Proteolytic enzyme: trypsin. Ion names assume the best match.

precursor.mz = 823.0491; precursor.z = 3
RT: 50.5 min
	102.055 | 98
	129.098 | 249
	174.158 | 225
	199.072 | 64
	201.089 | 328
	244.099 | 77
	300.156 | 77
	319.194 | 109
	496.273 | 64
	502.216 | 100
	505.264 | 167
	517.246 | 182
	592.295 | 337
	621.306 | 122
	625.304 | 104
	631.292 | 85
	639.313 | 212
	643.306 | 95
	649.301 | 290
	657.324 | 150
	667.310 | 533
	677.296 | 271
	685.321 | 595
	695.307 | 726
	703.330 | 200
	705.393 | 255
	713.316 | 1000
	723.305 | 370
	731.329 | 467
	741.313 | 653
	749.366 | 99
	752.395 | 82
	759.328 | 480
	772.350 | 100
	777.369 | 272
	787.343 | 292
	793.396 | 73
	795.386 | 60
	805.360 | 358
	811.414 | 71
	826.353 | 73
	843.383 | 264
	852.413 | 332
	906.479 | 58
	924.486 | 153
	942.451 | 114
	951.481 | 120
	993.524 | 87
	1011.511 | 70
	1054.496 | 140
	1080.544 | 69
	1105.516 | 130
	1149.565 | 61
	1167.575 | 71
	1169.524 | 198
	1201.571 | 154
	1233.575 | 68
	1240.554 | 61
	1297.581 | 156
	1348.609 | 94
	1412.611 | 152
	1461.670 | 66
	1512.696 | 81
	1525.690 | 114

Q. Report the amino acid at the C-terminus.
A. Lysine [K].

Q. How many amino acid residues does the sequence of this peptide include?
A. Peptide length = 25 residues.

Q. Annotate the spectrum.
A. 319.194 (y3 +TAK) | 505.264 (y5 +GE) | 592.295 (y6 +S) | 852.413 (y8 +M(ox)L) | 951.481 (y9 +V) | 1054.496 (y10 +C) | 1169.524 (y11 +D) | 1240.554 (y12 +A) | 1297.581 (y13 +G) | 649.301 (y13++) | 1412.611 (y14 +D) | 1525.690 (y15 +L) | 201.089 (b2 +AE) | 300.156 (b3 +V) | 502.216 (b5 +SD) | 772.350 (b8 +VGN) | 843.383 (b9 +A) | 942.451 (b10 +V) | 1105.516 (y11-CH4SO) | 1233.575 (y13-CH4SO) | 1348.609 (y14-CH4SO) | 826.353 (b9-NH3) | 102.055 (imm. E)

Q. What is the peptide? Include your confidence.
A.
  AEVSDVGNAVLDGADCVM(ox)LSGETAK (prob. 99%)

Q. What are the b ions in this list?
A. b2, b3, b5, b8, b9 and b10.